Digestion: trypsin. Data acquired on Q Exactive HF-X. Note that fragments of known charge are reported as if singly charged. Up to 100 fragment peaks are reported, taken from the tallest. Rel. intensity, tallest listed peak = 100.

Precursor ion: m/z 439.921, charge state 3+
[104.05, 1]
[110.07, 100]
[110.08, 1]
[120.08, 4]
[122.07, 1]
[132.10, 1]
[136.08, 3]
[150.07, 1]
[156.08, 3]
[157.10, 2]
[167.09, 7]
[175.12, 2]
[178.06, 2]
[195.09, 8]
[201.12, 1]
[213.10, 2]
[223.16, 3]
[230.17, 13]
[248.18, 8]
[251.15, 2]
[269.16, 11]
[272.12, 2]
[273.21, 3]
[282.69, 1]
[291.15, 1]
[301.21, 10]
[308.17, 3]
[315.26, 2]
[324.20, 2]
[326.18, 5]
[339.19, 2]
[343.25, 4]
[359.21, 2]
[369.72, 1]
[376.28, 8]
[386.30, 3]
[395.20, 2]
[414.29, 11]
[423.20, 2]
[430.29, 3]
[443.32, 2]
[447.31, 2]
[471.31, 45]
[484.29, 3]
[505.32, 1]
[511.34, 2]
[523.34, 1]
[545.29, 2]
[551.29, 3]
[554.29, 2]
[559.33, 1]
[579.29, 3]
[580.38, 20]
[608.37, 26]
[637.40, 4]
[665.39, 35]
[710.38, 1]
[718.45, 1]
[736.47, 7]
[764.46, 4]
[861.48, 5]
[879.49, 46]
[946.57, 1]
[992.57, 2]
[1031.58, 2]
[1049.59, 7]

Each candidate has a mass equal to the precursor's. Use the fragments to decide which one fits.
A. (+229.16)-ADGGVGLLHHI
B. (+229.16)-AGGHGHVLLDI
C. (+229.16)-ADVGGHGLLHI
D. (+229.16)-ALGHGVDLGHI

Best fit: D

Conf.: almost certain, 99%
Peak assignments:
110.07 immonium H
132.10 y1
157.10 int GV
167.09 int GH-28
195.09 int GH
230.17 intact tag
251.15 y2-18
269.16 y2
272.12 int GVD
273.21 a1
301.21 b1
308.17 y3-18
324.20 b5-18^2
326.18 y3
386.30 a2
414.29 b2
423.20 int DLGH
443.32 a3
471.31 b3
554.29 y5
580.38 a4
608.37 b4
637.40 a5
665.39 b5
710.38 y7
736.47 a6
764.46 b6
861.48 b7-18
879.49 b7
992.57 b8
1031.58 b9-18
1049.59 b9